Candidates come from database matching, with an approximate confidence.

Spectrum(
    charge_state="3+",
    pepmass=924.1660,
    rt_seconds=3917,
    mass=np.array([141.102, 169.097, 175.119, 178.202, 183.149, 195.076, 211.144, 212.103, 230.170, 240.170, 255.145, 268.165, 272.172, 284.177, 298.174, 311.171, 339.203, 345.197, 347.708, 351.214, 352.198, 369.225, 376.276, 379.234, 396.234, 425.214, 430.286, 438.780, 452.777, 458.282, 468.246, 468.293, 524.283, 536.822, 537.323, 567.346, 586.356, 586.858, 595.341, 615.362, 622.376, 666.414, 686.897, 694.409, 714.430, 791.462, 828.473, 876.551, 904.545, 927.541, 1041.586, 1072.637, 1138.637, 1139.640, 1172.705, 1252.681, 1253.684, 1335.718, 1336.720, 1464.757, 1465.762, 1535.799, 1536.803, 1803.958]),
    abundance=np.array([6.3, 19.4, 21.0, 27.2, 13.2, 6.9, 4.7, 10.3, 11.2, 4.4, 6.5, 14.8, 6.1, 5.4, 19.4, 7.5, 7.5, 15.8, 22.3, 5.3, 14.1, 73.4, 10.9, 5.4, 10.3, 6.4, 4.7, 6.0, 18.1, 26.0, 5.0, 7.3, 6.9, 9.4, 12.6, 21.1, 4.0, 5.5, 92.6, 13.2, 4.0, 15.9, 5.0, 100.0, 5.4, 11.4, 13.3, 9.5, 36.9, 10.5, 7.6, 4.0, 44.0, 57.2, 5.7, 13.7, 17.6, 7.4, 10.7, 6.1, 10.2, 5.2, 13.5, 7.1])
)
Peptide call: (tmt)-DLHVPIPAVAEM(ox)NPNVNVFVPPR
Match probability: 0.99
Other contenders: nothing close
Monoisotopic mass: 2769.4839 Da
Precursor error: -2.8 ppm
Share of listed intensity explained: 89%
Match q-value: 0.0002
Source protein: Immunoglobulin heavy constant mu (Ighm, P01872)
Protein's organism: Mus musculus
Observed mass: 2769.476 Da
Marked peaks: 141.102 int(PA-CO), 169.097 int(PA), 175.119 y1, 183.149 int(PI-CO), 211.144 int(PI), 212.103 int(NP), 230.170 cleaved tag, 255.145 y2-NH3, 268.165 int(PAV), 272.172 y2, 298.174 b3++, 311.171 int(PNV), 339.203 int(PAVA), 345.197 b1, 347.708 b4++, 351.214 y3-H2O, 352.198 y3-NH3, 369.225 y3, 379.234 int(PIPA), 396.234 b5++, 425.214 int(NPNV), 430.286 a2, 452.777 b6++, 458.282 b2, 468.246 int(PAVAE), 468.293 y4, 524.283 int(PNVNV), 536.822 b8++, 567.346 a3, 586.356 b9++, 586.858 b9++ isotope, 595.341 b3, 615.362 y5, 666.414 a4, 694.409 b4, 714.430 y6, 791.462 b5, 828.473 y7, 876.551 a6, 904.545 b6, 927.541 y8, 1041.586 y9, 1072.637 b8, 1138.637 y10, 1139.640 y10 isotope, 1252.681 y11, 1253.684 y11 isotope, 1335.718 y12-CH4SO, 1336.720 y12-CH4SO isotope, 1464.757 y13-CH4SO, 1465.762 y13-CH4SO isotope, 1535.799 y14-CH4SO

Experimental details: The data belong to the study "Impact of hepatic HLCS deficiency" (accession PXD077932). The sample was obtained from Mus musculus. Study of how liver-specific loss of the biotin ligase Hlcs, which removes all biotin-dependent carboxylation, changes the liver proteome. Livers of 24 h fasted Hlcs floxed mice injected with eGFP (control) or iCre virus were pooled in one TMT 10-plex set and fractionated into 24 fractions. Sample details: run type: fraction series; material: liver; genotype: Hlcs floxed; time: 24 h fasted; tmt mix: eGFP-injected control and iCre-injected Hlcs liver knockout; fraction: 5. Proteolytic enzyme: trypsin. Instrument and fragmentation method: Orbitrap Fusion Lumos, HCD.